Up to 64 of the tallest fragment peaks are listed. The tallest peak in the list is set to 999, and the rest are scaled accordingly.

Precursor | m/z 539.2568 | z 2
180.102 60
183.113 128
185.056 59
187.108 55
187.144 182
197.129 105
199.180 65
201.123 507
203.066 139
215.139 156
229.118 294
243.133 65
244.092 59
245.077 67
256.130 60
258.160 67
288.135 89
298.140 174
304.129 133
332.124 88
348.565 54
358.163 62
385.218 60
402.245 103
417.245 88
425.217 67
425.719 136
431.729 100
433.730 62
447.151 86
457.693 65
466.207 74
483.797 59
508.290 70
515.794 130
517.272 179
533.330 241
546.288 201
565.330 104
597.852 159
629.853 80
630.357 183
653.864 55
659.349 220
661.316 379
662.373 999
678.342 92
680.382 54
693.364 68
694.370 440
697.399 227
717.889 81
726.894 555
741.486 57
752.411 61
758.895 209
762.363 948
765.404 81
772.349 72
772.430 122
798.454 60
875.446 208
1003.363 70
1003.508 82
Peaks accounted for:
m/z 417.25: y3 +LER
m/z 546.29: y4 +E
m/z 661.32: y5 +D
m/z 762.36: y6 +T
m/z 875.45: y7 +L
m/z 203.07: b2 +DS
m/z 185.06: b2-H2O
m/z 298.14: b3-H2O
m/z 358.16: int. DEL
Ranking:
  DSLTDELER: confident
Chemical formula: C43H72N12O20; Monoisotopic mass: 1076.4986 Da; Error: +0.4 ppm; Matched intensity: 22%; Bond coverage: 5 of 8; Residues whose order the peaks leave open: D1-S2, L7-R9

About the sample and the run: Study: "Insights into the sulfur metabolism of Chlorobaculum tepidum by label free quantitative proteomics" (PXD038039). The biological material was derived from Chlorobaculum tepidum TLS. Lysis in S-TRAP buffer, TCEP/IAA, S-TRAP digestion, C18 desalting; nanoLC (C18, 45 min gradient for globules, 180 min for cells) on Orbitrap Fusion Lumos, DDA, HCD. Sample conditions: material: whole cell lysate; time: 40 hours post incubation. The proteins underwent trypsin digestion. Fragmentation: HCD.